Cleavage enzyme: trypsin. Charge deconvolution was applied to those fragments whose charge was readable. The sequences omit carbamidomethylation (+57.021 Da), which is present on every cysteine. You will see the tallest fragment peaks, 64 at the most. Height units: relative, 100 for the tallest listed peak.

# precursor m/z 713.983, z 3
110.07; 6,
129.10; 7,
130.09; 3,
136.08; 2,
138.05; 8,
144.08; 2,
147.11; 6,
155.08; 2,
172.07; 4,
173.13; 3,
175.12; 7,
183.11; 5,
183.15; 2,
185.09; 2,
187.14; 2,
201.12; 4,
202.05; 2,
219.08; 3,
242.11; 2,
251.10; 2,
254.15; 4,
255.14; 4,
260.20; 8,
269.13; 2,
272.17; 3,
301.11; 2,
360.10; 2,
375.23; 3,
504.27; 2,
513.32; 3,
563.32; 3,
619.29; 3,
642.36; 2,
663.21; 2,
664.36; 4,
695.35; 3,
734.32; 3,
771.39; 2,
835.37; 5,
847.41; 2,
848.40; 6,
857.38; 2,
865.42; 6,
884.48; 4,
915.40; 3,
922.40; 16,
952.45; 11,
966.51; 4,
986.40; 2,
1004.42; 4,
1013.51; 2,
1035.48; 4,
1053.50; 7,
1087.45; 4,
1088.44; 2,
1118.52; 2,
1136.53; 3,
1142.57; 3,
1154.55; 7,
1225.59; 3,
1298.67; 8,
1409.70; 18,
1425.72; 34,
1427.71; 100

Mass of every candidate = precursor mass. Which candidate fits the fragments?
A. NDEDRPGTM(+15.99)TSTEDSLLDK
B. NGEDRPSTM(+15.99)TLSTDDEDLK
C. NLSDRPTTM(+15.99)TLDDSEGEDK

(B)

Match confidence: confident, 99%
Ions assigned: 129.10 -> y1-H2O, 130.09 -> y1-NH3, 144.08 -> a2, 147.11 -> y1, 172.07 -> b2, 260.20 -> y2, 301.11 -> b3, 360.10 -> internal DDE, 375.23 -> y3, 504.27 -> y4, 619.29 -> y5, 734.32 -> y6, 835.37 -> y7, 857.38 -> b8, 922.40 -> y8, 986.40 -> b9-H2O, 1004.42 -> b9, 1035.48 -> y9, 1087.45 -> b10-H2O, 1088.44 -> b10-NH3, 1118.52 -> y10-H2O, 1136.53 -> y10, 1154.55 -> b11-CH4SO